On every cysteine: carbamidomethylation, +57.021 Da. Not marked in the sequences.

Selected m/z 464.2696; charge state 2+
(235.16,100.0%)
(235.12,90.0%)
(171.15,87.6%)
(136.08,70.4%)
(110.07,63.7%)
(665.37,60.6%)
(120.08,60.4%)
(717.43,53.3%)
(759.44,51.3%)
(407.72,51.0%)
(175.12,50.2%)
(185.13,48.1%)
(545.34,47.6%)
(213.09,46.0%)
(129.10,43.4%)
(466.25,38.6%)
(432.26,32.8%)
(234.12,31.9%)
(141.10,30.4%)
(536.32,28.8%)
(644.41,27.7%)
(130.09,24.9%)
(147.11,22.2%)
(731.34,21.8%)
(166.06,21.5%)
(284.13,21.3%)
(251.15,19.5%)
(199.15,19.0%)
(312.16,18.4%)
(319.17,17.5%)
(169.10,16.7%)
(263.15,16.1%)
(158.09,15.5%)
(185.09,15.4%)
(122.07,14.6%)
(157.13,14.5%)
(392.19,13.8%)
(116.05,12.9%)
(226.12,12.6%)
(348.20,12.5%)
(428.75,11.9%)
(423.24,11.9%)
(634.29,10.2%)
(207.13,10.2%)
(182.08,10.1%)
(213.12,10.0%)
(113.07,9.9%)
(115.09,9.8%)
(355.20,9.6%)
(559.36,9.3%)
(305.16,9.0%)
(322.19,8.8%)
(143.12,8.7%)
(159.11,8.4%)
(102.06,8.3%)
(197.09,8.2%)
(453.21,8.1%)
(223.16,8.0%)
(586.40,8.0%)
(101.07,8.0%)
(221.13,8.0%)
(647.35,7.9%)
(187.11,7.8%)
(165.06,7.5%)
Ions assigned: 175.12: y1 +R | 319.17: y3 +GS | 432.26: y4 +L | 545.34: y5 +L | 644.41: y6 +V | 759.44: y7 +D | 428.75: y8 2+ +P | 169.10: b2 +AP | 284.13: b3 +D | 158.09: y1-NH3 | 141.10: a2
Likeliest peptide: APDVLLGSR (secure)
Calculated mass: 926.5185 Da | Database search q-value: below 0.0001 | Order not shown by the fragments: G7-S8

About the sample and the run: The sample was obtained from Candida albicans. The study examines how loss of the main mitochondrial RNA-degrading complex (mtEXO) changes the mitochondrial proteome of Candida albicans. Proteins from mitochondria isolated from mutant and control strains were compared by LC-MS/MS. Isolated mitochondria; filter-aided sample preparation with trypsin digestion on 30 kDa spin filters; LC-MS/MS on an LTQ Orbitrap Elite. Sample conditions: material: isolated mitochondria; extract: FASP trypsin digest. Proteolysis: trypsin. MS instrument: LTQ Orbitrap Elite | fragmentation: HCD.